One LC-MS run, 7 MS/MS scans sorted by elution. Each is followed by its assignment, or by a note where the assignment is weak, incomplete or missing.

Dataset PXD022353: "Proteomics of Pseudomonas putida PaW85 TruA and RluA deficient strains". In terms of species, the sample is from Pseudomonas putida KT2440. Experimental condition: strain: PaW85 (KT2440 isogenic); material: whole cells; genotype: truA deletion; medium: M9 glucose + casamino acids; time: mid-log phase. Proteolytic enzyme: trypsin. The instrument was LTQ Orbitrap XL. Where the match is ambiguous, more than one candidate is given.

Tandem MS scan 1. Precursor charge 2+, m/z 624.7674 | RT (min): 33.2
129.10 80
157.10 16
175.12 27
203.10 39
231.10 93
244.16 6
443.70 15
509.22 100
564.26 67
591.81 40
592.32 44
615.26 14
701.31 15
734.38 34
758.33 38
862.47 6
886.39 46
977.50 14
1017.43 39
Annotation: 175.12 y(1) +R, 564.26 y(6), 701.31 y(7) +H, 758.33 y(8) +G, 886.39 y(10) +GA, 443.70 y(10)++, 1017.43 y(11) +M, 509.22 y(11)++, 231.10 b(2) +TE, 203.10 a(2), 615.26 prec-H2O++
Ranked matches:
  TEMGAGHGGMSGR picked at isotope +1	90%
Mods: none
Formula: C47H78N18O18S2
Bond coverage: 6 of 12
Measured neutral mass: 1247.520 Da (M+1 peak)

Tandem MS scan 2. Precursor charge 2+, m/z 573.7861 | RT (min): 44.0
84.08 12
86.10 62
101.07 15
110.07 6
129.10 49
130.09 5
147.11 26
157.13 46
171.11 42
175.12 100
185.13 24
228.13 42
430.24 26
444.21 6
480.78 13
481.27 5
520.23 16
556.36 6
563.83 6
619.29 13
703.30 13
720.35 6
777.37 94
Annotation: 175.12 y(1) +R, 520.23 y(5), 619.29 y(6) +V, 720.35 y(7) +T, 777.37 y(8) +G, 171.11 b(2) +LG, 444.21 y(9)-H2O++, 86.10 immonium L/I, 101.07 immonium Q
Ranked matches:
  LGAQGTVC(+57.02)AGGR	95%
Mods: carbamidomethylation on C8
Formula: C45H79N17O16S
Mass error: -3.0 ppm
Bond coverage: 6 of 11
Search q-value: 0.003
Protein match: Histidine--tRNA ligase (hisS, Q88PJ6)
Measured neutral mass: 1145.558 Da

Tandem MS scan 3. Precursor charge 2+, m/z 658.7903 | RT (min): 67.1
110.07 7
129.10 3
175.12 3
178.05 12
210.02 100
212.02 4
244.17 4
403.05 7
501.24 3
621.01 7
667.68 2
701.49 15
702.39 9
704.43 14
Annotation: -
Ranked matches: no confident match
Measured neutral mass: 1315.566 Da

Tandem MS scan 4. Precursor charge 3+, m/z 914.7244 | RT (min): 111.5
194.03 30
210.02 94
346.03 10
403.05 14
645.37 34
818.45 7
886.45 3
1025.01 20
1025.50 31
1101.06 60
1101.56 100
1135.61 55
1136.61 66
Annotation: -
Ranked matches: no reliable match
Measured neutral mass: 2741.151 Da

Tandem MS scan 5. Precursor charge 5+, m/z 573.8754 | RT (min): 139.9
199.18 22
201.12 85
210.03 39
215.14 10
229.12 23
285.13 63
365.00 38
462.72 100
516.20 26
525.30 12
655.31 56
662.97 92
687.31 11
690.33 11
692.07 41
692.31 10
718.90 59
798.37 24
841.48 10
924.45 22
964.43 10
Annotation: -
Ranked matches: unidentified
Measured neutral mass: 2864.341 Da

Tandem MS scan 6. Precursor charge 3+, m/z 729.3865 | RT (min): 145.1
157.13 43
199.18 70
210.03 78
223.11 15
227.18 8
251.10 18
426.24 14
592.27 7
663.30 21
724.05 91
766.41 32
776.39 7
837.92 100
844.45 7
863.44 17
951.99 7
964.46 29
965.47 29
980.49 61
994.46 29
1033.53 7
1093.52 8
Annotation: 776.39 y(7), 1033.53 y(9) +KE, 837.92 y(15)++, 951.99 y(17)++ +EV, 980.49 y(18)++ +G, 227.18 b(2) +IL, 199.18 a(2)
Ranked matches:
  ILGEVPNVTMVKESTGDIQR	90%
Mods: none
Formula: C93H160N26O32S
Mass error: -1.6 ppm
Bond coverage: 5 of 19
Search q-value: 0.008
Protein match: 4-hydroxy-tetrahydrodipicolinate synthase (PP_2036, Q88L99)
Measured neutral mass: 2185.138 Da

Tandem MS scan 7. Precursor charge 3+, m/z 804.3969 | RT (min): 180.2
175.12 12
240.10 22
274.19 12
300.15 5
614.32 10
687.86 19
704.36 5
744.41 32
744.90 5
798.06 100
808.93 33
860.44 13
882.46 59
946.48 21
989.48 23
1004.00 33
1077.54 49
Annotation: 175.12 y(1) +R, 614.32 y(11)++, 687.86 y(12)++ +F, 744.41 y(13)++ +L, 808.93 y(14)++ +E, 882.46 y(15)++ +F, 946.48 y(16)++ +Q, 1004.00 y(17)++ +D, 1077.54 y(18)++ +F, 240.10 b(2)-NH3, 798.06 prec-H2O+++, 300.15 int VAE
Ranked matches:
  QQFDQFELFAATRPEQVAER picked at isotope +1	90%
Mods: none
Formula: C107H160N30O34
Bond coverage: 9 of 19
Measured neutral mass: 2410.169 Da (M+1 peak)